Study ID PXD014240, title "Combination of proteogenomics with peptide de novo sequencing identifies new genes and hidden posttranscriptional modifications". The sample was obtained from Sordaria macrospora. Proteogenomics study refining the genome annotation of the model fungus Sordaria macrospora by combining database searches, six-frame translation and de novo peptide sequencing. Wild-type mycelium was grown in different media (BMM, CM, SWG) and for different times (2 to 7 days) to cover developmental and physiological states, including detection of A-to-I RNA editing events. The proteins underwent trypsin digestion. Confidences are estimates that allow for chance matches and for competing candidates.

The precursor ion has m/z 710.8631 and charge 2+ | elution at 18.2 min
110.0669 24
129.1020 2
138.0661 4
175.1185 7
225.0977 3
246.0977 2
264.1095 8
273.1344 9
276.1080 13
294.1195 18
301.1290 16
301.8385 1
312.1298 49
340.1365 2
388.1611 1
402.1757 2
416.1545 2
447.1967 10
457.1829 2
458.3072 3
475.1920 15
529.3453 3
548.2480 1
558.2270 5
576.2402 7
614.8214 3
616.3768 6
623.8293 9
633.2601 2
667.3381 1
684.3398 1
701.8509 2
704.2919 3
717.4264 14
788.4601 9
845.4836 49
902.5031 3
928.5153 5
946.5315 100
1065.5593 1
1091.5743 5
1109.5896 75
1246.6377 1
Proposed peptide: SSHYTGATSAGLIR
Confidence: high, 99%
Not ruled out: none in contention
Precursor error: +0.7 ppm | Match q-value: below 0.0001 | Taxon: Sordaria macrospora | Measured neutral mass: 1419.712 Da | Residues the ladder does not order: G11-I13
Fragment ions:
175.1185,y1
225.0977,SH internal
273.1344,HY-28 internal
294.1195,b3-18
301.1290,HY internal
312.1298,b3
388.1611,SHY internal
402.1757,HYT internal
447.1967,a4
457.1829,b4-18
458.3072,y4
475.1920,b4
529.3453,y5
548.2480,a5
558.2270,b5-18
576.2402,b5
614.8214,y12-18^2
616.3768,y6
623.8293,y12^2
633.2601,b6
667.3381,y13^2
701.8509,p-18^2
704.2919,b7
717.4264,y7
788.4601,y8
845.4836,y9
928.5153,y10-18
946.5315,y10
1091.5743,y11-18
1109.5896,y11